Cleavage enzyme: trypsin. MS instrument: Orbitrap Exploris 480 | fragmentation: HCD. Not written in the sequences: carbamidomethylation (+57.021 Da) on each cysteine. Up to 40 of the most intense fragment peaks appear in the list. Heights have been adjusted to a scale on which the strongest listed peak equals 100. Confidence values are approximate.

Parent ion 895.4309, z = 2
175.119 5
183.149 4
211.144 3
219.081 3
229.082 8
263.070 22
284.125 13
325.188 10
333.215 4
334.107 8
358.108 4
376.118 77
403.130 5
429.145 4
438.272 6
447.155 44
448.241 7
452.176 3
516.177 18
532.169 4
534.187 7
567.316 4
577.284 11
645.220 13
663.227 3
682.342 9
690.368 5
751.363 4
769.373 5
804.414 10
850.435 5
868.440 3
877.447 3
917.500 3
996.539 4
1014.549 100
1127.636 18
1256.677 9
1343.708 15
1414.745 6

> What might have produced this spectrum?
[Acetyl]-ADM[Oxidation]ASEIPINIEDSVK
Chance of being right: 99%
Lower-ranked matches: none found

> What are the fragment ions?
333.215 y3 +SVK | 448.241 y4 +D | 577.284 y5 +E | 690.368 y6 +I | 804.414 y7 +N | 917.500 y8 +I | 1014.549 y9 +P | 1127.636 y10 +I | 1256.677 y11 +E | 1343.708 y12 +S | 1414.745 y13 +A | 229.082 b2 +[Acetyl]-AD | 376.118 b3 +M[Oxidation] | 447.155 b4 +A | 534.187 b5 +S | 663.227 b6 +E | 996.539 y9-H2O | 358.108 b3-H2O | 429.145 b4-H2O | 516.177 b5-H2O | 645.220 b6-H2O | 183.149 int IP-CO | 211.144 int IP | 219.081 int M[Oxidation]A | 263.070 int DM[Oxidation] | 325.188 int PIN | 334.107 int DM[Oxidation]A | 438.272 int IPIN | 567.316 int PINIE | 682.342 int PINIED

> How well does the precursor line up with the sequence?
The expected m/z is 895.4298, making the error +1.2 ppm.

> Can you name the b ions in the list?
b2, b3, b4, b5 and b6.

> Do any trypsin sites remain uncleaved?
There are none.

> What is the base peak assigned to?
The ion observed at m/z 1014.549 is y9. It represents the last 9 residues (PINIEDSVK), charge 1+.